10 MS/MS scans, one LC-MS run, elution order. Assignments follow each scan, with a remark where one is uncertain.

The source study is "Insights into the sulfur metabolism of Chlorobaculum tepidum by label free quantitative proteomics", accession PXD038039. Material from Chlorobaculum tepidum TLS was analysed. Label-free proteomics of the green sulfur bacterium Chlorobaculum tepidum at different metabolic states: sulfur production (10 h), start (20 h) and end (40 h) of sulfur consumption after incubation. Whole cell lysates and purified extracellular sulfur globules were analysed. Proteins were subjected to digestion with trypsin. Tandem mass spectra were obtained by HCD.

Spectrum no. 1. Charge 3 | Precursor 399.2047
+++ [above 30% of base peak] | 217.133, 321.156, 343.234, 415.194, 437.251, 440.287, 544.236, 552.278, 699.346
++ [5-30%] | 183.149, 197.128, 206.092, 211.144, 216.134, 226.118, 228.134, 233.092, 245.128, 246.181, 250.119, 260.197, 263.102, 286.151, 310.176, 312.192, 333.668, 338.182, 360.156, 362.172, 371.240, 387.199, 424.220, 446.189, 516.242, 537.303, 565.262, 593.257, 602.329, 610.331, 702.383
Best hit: YDSKDFPPVK [0.90]
Matched peaks: 246.181: y2, 343.234: y3, 440.287: y4, 702.383: y6, 516.242: b9-H2O++

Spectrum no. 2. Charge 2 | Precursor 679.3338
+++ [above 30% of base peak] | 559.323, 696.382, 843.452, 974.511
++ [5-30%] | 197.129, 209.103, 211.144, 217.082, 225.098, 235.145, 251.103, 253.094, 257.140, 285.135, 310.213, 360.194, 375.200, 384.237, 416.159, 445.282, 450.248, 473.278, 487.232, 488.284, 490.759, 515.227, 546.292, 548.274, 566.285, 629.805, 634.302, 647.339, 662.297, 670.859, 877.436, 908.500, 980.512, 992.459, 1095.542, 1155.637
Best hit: VYDHFHAIAER [0.99]
Matched peaks: 375.200: y3, 488.284: y4, 559.323: y5, 696.382: y6, 843.452: y7, 980.512: y8, 490.759: y8++, 1095.542: y9, 548.274: y9++, 629.805: y10++, 515.227: b4, 662.297: b5, 235.145: a2, 487.232: a4, 634.302: a5, 209.103: internal-HA, 225.098: internal-DH-CO, 253.094: internal-DH, 257.140: internal-HF-CO, 285.135: internal-HF, 416.159: internal-YDH

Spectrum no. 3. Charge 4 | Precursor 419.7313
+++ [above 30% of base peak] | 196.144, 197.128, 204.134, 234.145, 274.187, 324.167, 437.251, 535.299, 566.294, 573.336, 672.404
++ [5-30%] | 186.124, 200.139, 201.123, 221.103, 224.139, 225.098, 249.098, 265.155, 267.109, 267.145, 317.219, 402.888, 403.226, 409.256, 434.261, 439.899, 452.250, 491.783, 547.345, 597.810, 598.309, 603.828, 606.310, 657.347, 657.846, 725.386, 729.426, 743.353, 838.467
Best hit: QIVEHSHRPQFLGK [0.90]
Matched peaks: 204.134: y2, 317.219: y3, 491.783: y8++, 535.299: y9++, 603.828: y10++, 402.888: y10+++, 186.124: y2-H2O, 224.139: b2-H2O, 452.250: b4-H2O, 597.810: b10-H2O++, 598.309: b10-NH3++, 403.226: y10+++ isotope

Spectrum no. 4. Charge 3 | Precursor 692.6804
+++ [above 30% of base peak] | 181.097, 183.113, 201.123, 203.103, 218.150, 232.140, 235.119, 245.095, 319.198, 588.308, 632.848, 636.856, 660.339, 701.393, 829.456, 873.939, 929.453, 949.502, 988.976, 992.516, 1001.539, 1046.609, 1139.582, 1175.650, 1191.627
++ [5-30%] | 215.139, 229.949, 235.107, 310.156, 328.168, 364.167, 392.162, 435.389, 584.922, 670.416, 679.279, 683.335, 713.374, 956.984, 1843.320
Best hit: VTEYASPHELAELM[+15.9949]GLTAK [0.90]
Matched peaks: 218.150: y2, 319.198: y3, 949.502: y9, 1191.627: y11, 713.374: y13++, 873.939: y16++, 988.976: y18++, 201.123: b2, 310.156: y6-NH3++, 929.453: y17-H2O++, 956.984: y18-CH4SO++, 183.113: b2-H2O

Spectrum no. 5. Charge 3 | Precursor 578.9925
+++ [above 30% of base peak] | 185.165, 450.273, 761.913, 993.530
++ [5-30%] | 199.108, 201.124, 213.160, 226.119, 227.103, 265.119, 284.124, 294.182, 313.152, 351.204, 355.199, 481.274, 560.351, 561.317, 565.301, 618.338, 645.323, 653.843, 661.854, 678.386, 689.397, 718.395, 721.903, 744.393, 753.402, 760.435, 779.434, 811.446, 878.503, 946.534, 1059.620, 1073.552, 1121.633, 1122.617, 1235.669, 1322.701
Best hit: IVSISNKDVTIDVGFK [0.99]
Matched peaks: 294.182: y2, 351.204: y3, 450.273: y4, 565.301: y5, 678.386: y6, 779.434: y7, 878.503: y8, 993.530: y9, 1121.633: y10, 561.317: y10++, 1235.669: y11, 618.338: y11++, 1322.701: y12, 661.854: y12++, 718.395: y13++, 761.913: y14++, 811.446: y15++, 213.160: b2, 753.402: y14-NH3++, 185.165: a2, 201.124: internal-SI

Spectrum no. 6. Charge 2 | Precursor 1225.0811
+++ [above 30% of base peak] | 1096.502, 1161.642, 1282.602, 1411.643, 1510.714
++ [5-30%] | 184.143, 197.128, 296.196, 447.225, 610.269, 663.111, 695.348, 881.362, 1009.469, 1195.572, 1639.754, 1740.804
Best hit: ITVYTMTEVESVSGQEGNYSVR [0.90]
Matched peaks: 695.348: y6, 1009.469: y9, 1096.502: y10, 1195.572: y11, 1282.602: y12, 1411.643: y13, 1510.714: y14, 1639.754: y15, 1740.804: y16, 197.128: b2-H2O, 296.196: b3-H2O

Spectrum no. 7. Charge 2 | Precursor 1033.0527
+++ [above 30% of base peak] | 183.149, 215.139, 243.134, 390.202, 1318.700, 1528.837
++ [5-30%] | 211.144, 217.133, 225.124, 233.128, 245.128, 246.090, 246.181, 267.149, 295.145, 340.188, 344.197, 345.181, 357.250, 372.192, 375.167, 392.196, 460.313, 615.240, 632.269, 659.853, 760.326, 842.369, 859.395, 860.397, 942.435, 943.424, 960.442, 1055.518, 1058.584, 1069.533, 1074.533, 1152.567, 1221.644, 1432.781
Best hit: ELFFPLPYNQEQVTIVK [0.99]
Matched peaks: 246.181: y2, 460.313: y4, 1058.584: y9, 1221.644: y10, 1318.700: y11, 659.853: y11++, 1528.837: y13, 243.134: b2, 390.202: b3, 225.124: b2-H2O, 372.192: b3-H2O, 215.139: a2, 183.149: internal-PL-CO, 211.144: internal-PL, 217.133: internal-FP-CO, 245.128: internal-FP, 267.149: internal-FF-CO, 295.145: internal-FF, 375.167: internal-PYN, 392.196: internal-FFP, 632.269: internal-PYNQE, 760.326: internal-PYNQEQ

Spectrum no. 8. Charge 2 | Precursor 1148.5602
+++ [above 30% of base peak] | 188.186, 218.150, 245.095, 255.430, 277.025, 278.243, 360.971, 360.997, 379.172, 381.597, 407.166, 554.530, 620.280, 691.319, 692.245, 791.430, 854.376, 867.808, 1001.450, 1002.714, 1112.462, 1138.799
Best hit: [-17.0265]-QTGHVNAYFPM[+15.9949]FIPESFIAK [0.90]
Matched peaks: 218.150: y2, 791.430: y7, 407.166: b4, 620.280: b6, 691.319: b7, 854.376: b8, 1001.450: b9, 379.172: a4, 245.095: internal-PM[+15.9949]

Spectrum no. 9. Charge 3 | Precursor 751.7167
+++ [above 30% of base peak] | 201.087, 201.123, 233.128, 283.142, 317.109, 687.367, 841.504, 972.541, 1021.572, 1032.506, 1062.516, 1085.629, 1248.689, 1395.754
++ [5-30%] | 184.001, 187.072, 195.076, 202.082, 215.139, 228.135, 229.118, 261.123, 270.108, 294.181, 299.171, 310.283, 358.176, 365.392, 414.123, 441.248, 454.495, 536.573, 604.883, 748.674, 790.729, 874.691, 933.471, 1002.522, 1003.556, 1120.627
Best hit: SGGDDLAEIFYLMGVRPVWK [0.90]
Matched peaks: 841.504: y7, 972.541: y8, 1085.629: y9, 1248.689: y10, 1395.754: y11, 202.082: b3, 317.109: b4, 414.123: b5-H2O

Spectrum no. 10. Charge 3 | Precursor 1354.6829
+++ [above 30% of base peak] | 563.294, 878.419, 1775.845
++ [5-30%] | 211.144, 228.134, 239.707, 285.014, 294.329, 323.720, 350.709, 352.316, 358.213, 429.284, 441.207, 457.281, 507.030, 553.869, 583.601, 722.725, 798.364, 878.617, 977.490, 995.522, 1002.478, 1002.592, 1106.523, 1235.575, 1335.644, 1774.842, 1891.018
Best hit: NLVQENTLTVNDLVFPLFVMPGTNAVEEVPSMPGSFR [0.60]
Matched peaks: 563.294: y5, 878.419: y8, 977.490: y9, 1106.523: y10, 1235.575: y11, 1774.842: y17, 228.134: b2, 995.522: b9-H2O, 211.144: internal-PL, 358.213: internal-FPL, 441.207: internal-PGTNA, 457.281: internal-LVFP, 1775.845: y17 isotope